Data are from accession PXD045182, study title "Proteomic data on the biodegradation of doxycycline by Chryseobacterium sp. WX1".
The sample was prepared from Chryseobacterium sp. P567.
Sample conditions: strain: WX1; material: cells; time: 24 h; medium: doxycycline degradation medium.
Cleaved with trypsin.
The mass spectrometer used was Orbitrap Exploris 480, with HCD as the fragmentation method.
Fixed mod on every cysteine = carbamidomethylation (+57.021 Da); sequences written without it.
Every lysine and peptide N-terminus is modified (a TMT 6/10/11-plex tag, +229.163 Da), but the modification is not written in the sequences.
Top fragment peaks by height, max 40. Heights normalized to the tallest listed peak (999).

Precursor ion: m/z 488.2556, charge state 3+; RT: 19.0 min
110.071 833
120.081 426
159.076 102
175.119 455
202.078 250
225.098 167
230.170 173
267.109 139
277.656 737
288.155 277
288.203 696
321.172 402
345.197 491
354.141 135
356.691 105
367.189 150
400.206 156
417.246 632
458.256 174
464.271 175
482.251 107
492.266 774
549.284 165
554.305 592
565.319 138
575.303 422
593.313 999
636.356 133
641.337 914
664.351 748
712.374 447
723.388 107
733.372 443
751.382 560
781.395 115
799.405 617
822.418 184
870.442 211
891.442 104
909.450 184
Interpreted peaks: b3 593.313, y5 641.337, imm H 110.071, b2 492.266, b4 664.351, y4++ 277.656, y2 288.203, y3 417.246, y7 799.405, y4 554.305, b5 751.382, b1 345.197, y1 175.119, y6 712.374, b5-H2O 733.372, imm F 120.081, b3-H2O 575.303, y5++ 321.172, y8 870.442, b6 822.418, b7 909.450, a2 464.271, intact tag 230.170, internal SH 225.098, y7++ 400.206, internal HE 267.109, a3 565.319, internal SHE 354.141, a4 636.356, y7-H2O 781.395, a5 723.388, p-H2O+++ 482.251, y6++ 356.691, b7-H2O 891.442, internal AS 159.076
Proposed sequence: DFTASASHEIR, probability 99%
Modifications: only the fixed ones
Calculated monoisotopic mass: 1461.7415 Da
Precursor mass error: +2.4 ppm
Backbone bonds with an ion: 10 of 10
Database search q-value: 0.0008
Neutral mass: 1461.745 Da